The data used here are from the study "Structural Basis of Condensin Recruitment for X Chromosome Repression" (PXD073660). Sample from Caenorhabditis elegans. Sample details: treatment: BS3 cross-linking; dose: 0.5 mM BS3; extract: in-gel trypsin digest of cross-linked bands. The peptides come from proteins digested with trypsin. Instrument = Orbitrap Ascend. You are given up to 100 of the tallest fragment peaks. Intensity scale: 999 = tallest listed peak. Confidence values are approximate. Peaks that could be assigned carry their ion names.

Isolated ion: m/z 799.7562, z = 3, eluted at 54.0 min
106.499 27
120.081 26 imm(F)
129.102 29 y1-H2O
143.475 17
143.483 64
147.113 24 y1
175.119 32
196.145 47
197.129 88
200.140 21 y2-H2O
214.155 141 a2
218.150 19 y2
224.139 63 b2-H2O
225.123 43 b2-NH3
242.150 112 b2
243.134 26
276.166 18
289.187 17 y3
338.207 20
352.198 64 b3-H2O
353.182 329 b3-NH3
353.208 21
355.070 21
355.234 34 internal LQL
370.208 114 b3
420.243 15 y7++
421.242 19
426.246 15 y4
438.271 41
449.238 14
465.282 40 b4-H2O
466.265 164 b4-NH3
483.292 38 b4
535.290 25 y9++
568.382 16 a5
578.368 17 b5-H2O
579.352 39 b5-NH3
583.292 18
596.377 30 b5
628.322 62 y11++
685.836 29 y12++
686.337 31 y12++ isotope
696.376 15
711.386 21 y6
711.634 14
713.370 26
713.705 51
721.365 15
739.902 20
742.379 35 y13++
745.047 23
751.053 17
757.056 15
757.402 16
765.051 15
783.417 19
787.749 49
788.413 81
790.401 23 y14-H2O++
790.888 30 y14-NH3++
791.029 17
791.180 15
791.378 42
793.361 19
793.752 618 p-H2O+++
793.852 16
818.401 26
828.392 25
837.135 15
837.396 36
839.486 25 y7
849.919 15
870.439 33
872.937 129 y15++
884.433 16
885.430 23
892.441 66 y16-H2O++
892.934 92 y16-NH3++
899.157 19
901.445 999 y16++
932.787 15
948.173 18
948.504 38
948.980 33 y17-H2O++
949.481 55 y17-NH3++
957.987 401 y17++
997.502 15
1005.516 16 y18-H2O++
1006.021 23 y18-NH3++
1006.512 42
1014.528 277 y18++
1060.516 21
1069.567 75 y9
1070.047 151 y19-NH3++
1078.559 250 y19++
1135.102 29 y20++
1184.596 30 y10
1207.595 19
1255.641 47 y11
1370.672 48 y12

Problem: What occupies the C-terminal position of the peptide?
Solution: Lysine, written K.

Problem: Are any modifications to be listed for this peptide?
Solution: None to report.

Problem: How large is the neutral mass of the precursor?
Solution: From (m/z − 1.00728) × 3 we get 2396.247 Da.

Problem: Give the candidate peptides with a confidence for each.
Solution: QLQLLGFNIDADTEKREHAAK
ID confidence: firm
Next best: none close

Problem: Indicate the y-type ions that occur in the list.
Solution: y1, y2, y3, y4, y6, y7, y9, y10, y11, y12, y13, y15, y16, y17, y18, y19 and y20.

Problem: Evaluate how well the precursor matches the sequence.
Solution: Compared with the calculated m/z (799.7556), the error amounts to +0.8 ppm.

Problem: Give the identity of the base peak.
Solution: Ion y16++ is the peak at m/z 901.445: the last 16 residues (GFNIDADTEKREHAAK), charge 2+.

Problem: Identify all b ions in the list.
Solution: b2, b3, b4 and b5.